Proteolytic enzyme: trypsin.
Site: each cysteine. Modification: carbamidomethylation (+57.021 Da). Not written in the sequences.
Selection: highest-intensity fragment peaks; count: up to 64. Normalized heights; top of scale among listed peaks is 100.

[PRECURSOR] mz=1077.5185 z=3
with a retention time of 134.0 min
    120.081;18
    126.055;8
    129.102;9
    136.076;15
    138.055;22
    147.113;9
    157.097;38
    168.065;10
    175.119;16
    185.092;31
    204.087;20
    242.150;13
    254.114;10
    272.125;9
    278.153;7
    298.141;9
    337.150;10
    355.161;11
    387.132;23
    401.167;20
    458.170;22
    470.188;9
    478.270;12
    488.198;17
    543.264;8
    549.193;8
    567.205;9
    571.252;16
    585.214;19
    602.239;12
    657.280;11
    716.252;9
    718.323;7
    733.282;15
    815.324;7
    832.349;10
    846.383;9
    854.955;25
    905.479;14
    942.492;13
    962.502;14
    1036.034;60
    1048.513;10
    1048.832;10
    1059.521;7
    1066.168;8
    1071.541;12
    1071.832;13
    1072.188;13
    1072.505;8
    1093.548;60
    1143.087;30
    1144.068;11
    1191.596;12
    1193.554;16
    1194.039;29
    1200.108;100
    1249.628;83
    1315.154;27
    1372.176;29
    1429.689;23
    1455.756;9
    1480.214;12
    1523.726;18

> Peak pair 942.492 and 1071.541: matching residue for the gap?
A gap of 129.049 fits glutamate (E), residue mass 129.043.

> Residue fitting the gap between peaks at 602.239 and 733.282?
The observed gap, 131.043, agrees with the residue mass of methionine (M), 131.040.

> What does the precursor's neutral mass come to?
It is 3229.534 Da, since (m/z − 1.00728) × 3 gives that value.

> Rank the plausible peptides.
{"SPSTDNMVNVDFNTPRPSTVEASVSYFLR": "secure, 99%"}

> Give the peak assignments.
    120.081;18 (Imm-F)
    126.055;8 (n/a)
    129.102;9 (n/a)
    136.076;15 (Imm-Y)
    138.055;22 (n/a)
    147.113;9 (n/a)
    157.097;38 (a2)
    168.065;10 (n/a)
    175.119;16 (y1)
    185.092;31 (b2)
    204.087;20 (n/a)
    242.150;13 (n/a)
    254.114;10 (b3-H2O)
    272.125;9 (b3)
    278.153;7 (n/a)
    298.141;9 (n/a)
    337.150;10 (n/a)
    355.161;11 (b4-H2O)
    387.132;23 (n/a)
    401.167;20 (internal-PSTD)
    458.170;22 (n/a)
    470.188;9 (b5-H2O)
    478.270;12 (n/a)
    488.198;17 (b5)
    543.264;8 (n/a)
    549.193;8 (n/a)
    567.205;9 (n/a)
    571.252;16 (n/a)
    585.214;19 (b6-NH3)
    602.239;12 (b6)
    657.280;11 (n/a)
    716.252;9 (b7-NH3)
    718.323;7 (n/a)
    733.282;15 (b7)
    815.324;7 (b8-NH3)
    832.349;10 (b8)
    846.383;9 (n/a)
    854.955;25 (y15++)
    905.479;14 (y16++)
    942.492;13 (y8)
    962.502;14 (y17++)
    1036.034;60 (y18++)
    1048.513;10 (y28+++)
    1048.832;10 (n/a)
    1059.521;7 (n/a)
    1066.168;8 (n/a)
    1071.541;12 (y9)
    1071.832;13 (parent-NH3+++)
    1072.188;13 (n/a)
    1072.505;8 (n/a)
    1093.548;60 (y19++)
    1143.087;30 (y20++)
    1144.068;11 (n/a)
    1191.596;12 (y21-NH3++)
    1193.554;16 (n/a)
    1194.039;29 (n/a)
    1200.108;100 (y21++)
    1249.628;83 (y22++)
    1315.154;27 (y23++)
    1372.176;29 (y24++)
    1429.689;23 (y25++)
    1455.756;9 (y13)
    1480.214;12 (y26++)
    1523.726;18 (y27++)